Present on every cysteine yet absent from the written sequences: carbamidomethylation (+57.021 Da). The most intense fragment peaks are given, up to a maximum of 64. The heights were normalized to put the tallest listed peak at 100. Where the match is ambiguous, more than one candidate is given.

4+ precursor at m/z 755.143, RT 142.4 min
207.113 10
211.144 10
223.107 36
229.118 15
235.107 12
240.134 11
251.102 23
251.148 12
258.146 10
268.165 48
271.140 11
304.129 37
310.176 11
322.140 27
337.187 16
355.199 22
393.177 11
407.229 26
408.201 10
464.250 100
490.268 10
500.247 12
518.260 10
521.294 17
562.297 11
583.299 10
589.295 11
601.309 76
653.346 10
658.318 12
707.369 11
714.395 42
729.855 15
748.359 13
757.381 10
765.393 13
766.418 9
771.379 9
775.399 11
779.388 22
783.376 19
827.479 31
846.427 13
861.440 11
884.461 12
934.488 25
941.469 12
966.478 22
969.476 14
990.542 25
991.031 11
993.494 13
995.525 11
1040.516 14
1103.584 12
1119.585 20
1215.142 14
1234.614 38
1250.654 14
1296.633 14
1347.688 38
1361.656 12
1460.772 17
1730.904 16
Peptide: PVASYASVFDIHGNVILDEYLLHGPYK (99%)
Molecular formula: C142H209N33O40 | Intensity explained: 75% | Bond coverage: 20 of 26 | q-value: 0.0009 | Protein: Apyrase apy-1 (apy-1, Q19202) | Position in protein: 322-348 | Precursor neutral mass: 3016.543 Da | Stretches of unproven order: P1-A3, S7-V8, F9-D10, G13-N14, Y26-K27
Assigned peaks: 207.113 (int(YA-CO)); 223.107 (int(SY-CO)); 229.118 (int(DI)); 235.107 (int(YA)); 240.134 (int(VAS-H2O)); 251.102 (int(SY)); 258.146 (int(VAS)); 268.165 (b3); 271.140 (int(GNV)); 304.129 (int(ASY-H2O)); 310.176 (y2); 322.140 (int(ASY)); 337.187 (b4-H2O); 355.199 (b4); 393.177 (int(ASYA)); 407.229 (y3); 408.201 (int(HGNV)); 464.250 (y4); 490.268 (a5); 500.247 (b5-H2O); 518.260 (b5); 589.295 (b6); 601.309 (y5); 658.318 (b7-H2O); 714.395 (y6); 729.855 (b14++); 757.381 (b8-H2O); 775.399 (b8); 779.388 (b15++); 827.479 (y7); 934.488 (y16++); 941.469 (b18-NH3++); 990.542 (y8); 991.031 (y17++); 1119.585 (y9); 1234.614 (y10); 1250.654 (y22++); 1347.688 (y11); 1460.772 (y12); 1730.904 (y15)

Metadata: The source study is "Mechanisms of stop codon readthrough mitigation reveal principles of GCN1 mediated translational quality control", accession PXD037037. Species in the dataset: Caenorhabditis elegans and Homo sapiens. Digest: trypsin. Instrument: Q Exactive HF; fragmentation: HCD.